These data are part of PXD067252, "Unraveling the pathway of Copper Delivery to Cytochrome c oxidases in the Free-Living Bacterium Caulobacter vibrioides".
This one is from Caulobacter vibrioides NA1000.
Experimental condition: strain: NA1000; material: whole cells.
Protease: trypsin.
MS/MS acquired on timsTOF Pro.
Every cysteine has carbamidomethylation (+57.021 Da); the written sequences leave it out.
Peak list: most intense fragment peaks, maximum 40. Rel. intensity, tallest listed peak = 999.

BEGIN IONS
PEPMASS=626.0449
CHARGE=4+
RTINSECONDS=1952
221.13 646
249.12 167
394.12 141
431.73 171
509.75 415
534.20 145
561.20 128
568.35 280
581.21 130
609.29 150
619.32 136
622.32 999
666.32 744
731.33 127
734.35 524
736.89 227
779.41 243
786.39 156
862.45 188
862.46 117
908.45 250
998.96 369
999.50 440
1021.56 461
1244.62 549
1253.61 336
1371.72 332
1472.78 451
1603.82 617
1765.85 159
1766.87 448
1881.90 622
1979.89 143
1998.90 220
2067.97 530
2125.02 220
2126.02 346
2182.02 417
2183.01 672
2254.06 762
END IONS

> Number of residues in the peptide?
22 residues long.

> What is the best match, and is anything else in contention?
TFAGGADDYMTKPFHKDEMIAR
Estimated confidence: confident
Competing matches: none

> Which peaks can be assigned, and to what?
221.13 a2
249.12 b2
394.12 int. DDY
431.73 y7^2+
619.32 y5
622.32 y10^2+
666.32 y16^3+
734.35 y6
736.89 y12^2+
862.45 y7
998.96 y16^2+
999.50 y8
1371.72 y11
1472.78 y12
1603.82 y13
1766.87 y14
1881.90 y15
1979.89 y16-NH3
2067.97 y17
2125.02 y18
2126.02 y18 iso1
2182.02 y19
2183.01 y19 iso1

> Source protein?
Cell cycle transcriptional regulator CtrA (ctrA, B8H358), residues 90 to 111.

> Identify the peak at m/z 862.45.
Identity of m/z 862.45: y7 - the last 7 residues (KDEMIAR), charge 1+.